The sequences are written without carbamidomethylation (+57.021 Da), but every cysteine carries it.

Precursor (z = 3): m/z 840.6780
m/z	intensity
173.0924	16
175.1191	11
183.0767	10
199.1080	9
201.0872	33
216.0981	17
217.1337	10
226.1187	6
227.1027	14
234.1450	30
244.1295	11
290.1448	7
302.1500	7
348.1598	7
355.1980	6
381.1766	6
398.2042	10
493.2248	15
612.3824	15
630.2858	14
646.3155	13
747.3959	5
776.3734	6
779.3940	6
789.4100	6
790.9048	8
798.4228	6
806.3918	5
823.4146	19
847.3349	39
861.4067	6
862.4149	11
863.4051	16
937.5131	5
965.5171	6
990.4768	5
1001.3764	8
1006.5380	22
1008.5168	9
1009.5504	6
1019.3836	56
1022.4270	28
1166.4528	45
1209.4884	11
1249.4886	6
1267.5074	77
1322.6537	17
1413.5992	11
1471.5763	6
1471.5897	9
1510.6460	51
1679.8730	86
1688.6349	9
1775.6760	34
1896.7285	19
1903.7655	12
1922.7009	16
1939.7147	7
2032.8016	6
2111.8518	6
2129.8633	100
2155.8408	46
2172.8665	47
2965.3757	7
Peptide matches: none found

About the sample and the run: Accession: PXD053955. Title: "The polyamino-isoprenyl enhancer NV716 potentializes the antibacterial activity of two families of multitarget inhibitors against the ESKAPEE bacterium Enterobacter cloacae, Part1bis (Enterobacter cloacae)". The sample originates from Enterobacter cloacae. Conditions of this sample: strain: ATCC 23355; material: cell lysate; extract: streptavidin enrichment of click-labelled proteins. Proteins were cut into peptides with trypsin. The instrument in this experiment was Q Exactive Plus. The peak lists were processed by MaxQuant, which moves fragments of known charge to their 1+ m/z.